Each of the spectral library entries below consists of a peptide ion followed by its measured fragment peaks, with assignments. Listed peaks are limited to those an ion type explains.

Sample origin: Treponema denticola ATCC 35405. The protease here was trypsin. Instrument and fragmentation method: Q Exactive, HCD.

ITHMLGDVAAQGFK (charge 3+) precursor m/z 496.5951
(120.08,999) "imm(F)"
(129.10,454) "y1-H2O"
(130.09,189) "y1-NH3"
(143.12,44) "internal LG-CO"
(147.11,251) "y1"
(171.11,34) "internal LG"
(186.09,18) "internal QG"
(197.13,17) "b2-H2O"
(200.10,42) "internal AQ"
(215.14,47) "b2"
(239.11,73) "internal TH"
(240.13,41) "y4++"
(257.13,41) "internal AQG"
(269.11,64) "internal HM"
(294.18,55) "y2"
(334.19,61) "b3-H2O"
(351.20,154) "y3"
(352.20,184) "b3"
(357.18,200) "internal DVAA"
(370.15,55) "internal THM"
(455.25,36) "a4"
(461.25,52) "y4-H2O"
(462.24,99) "y4-NH3"
(479.26,49) "y4"
(483.24,86) "b4"
(550.30,152) "y5"
(569.29,33) "b11++"
(596.32,21) "b5"
(621.34,195) "y6"
(768.37,131) "b7"
Certainty: almost certain